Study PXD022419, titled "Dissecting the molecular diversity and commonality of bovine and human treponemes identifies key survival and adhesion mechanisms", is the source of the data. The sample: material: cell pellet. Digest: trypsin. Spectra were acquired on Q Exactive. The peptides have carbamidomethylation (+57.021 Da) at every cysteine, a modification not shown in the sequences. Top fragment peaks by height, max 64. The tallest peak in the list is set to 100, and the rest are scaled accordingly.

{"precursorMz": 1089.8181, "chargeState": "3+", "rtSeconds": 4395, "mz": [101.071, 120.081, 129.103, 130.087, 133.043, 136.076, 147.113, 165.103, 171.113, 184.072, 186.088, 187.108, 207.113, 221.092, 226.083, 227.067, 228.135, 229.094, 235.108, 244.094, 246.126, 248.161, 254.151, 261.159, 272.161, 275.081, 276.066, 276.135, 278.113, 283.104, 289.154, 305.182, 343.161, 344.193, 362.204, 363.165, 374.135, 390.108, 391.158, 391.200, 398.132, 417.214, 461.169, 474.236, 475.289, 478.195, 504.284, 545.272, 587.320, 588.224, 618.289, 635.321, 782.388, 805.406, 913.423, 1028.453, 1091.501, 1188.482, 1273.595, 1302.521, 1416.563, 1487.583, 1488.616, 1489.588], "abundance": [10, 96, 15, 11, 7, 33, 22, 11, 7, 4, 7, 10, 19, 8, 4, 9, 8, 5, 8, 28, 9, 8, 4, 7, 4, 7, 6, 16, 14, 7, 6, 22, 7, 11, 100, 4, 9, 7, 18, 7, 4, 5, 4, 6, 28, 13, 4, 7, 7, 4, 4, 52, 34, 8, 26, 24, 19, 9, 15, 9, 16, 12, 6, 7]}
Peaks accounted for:
147.11 y1 +K
248.16 y2 +T
305.18 y3 +G
362.20 y4 +G
475.29 y5 +I
635.32 y6 +C
782.39 y7 +F
913.42 y8 +M
1028.45 y9 +D
1188.48 y10 +C
1302.52 y11 +N
1416.56 y12 +N
171.11 b2 +LG
391.20 b4 +YG
504.28 b5 +L
805.41 b8 +TAE
1091.50 b11 +GND
129.10 y1-H2O
130.09 y1-NH3
344.19 y4-H2O
618.29 y6-NH3
587.32 b6-H2O
1273.60 b13-H2O
186.09 AN internal
207.11 SF-CO internal
221.09 GY internal
228.14 IGG internal
229.09 NN internal
235.11 SF internal
244.09 QD internal
254.15 GLT-H2O internal
272.16 GLT internal
275.08 NC internal
276.07 CD internal
276.14 FQ internal
278.11 GYG internal
343.16 NDL internal
363.17 SFQ internal
390.11 NCD internal
478.20 SFQD internal
101.07 imm. Q
120.08 imm. F
133.04 imm. C(cam)
136.08 imm. Y
Proposed peptide: LGYGLTAEGNDLSFQDVANNCDMFCIGGTK
Conf.: 0.99
Mods: only the fixed ones | Molecular formula: C138H211N37O49S3 | Theoretical neutral mass: 3266.4318 Da | Precursor mass error: +0.2 ppm | Bonds covered: 17 of 29 | Protein: Aminotransferase class V-fold PLP-dependent enzyme (FUT82_07715, A0A0B7GV82) | Observed mass: 3266.432 Da